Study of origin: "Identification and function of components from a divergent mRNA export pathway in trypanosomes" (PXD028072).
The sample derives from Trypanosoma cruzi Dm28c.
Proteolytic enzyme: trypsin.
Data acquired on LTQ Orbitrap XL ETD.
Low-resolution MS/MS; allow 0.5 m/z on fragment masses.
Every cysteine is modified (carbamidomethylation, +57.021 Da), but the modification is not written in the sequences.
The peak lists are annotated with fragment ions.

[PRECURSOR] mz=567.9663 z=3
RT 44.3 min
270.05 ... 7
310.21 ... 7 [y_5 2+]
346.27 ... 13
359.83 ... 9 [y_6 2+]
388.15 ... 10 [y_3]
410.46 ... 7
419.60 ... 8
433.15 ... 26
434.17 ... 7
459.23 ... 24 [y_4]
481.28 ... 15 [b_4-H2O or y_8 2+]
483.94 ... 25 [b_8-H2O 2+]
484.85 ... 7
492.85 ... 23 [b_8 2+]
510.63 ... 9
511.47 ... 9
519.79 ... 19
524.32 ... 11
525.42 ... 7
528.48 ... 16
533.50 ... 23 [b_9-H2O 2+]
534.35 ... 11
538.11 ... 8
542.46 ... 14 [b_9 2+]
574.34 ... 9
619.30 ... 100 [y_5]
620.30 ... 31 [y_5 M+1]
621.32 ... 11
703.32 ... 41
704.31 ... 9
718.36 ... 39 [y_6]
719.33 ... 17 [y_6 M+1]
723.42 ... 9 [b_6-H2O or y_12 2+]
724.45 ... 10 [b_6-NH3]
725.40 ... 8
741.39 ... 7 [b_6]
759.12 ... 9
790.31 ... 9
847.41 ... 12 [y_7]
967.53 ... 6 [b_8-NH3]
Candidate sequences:
1. QKLEELNEVCAQLK - 0.99
Molecular formula: C72H124N20O25S
Error: +0.2 ppm
Intensity explained: 59%
Bonds covered: 6 of 13
Protein: C2 domain-containing protein (TCDM_11424, V5B4V3)
Protein positions: 16-29
Taxon: Trypanosoma cruzi
Measured neutral mass: 1700.877 Da